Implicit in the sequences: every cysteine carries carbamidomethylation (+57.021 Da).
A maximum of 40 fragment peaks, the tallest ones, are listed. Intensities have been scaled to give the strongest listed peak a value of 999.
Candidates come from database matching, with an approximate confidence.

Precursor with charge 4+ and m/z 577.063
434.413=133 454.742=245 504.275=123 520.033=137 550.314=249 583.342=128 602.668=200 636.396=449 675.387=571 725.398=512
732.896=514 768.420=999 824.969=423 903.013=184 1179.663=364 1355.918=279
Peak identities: 550.314 = y15^3, 583.342 = y16^3, 636.396 = y5, 675.387 = y12^2, 732.896 = y13^2, 768.420 = y14^2, 824.969 = y15^2, 903.013 = y17^2, 1179.663 = y10
Sequences that fit:
* EGQSVGVIADGIDKN(deam)GKPHKVR	80%
Precursor neutral mass: 2304.223 Da

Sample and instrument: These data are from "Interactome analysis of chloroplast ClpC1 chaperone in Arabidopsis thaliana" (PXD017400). The origin of the sample is Arabidopsis thaliana. enzyme=trypsin. Instrument | Q Exactive.